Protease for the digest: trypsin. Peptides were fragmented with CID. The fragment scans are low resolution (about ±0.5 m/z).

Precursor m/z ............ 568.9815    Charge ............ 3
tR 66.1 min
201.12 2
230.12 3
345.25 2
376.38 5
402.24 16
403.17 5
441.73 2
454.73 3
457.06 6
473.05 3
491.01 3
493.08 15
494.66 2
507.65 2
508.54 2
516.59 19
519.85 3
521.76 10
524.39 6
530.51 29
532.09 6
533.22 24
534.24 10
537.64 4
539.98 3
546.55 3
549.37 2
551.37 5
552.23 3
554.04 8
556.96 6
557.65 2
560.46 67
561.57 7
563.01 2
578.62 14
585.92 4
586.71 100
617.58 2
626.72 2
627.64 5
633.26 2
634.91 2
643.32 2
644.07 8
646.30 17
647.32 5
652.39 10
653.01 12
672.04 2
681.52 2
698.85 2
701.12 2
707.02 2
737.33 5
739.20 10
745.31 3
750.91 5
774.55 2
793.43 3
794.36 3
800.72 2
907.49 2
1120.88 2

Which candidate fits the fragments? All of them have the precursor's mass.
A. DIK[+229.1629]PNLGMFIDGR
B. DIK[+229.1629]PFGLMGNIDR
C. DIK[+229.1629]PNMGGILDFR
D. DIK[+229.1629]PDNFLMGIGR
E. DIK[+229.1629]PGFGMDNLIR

Option D, DIK[+229.1629]PDNFLMGIGR. Per candidate, the matched b and y ions number 6 for A, 4 for B, 8 for C, 14 for D and 6 for E.

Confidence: very high
Peak annotations: y(3) at 345.25, y(4) at 402.24, y(5) at 533.22, y(6) at 646.30, y(7) at 793.43, y(8) at 907.49, y(10)(2+) at 560.46, y(11)(2+) at 739.20, y(11)(3+) at 493.08, b(7)(2+) at 530.51, b(8)(2+) at 586.71, b(9)(2+) at 652.39, b(11)(2+) at 737.33, b(8)-NH3(2+) at 578.62, b(7)-NH3(2+) or b(7)-H2O(2+) at 521.76, y(4) iso1 at 403.17, y(5) iso1 at 534.24, y(6) iso1 at 647.32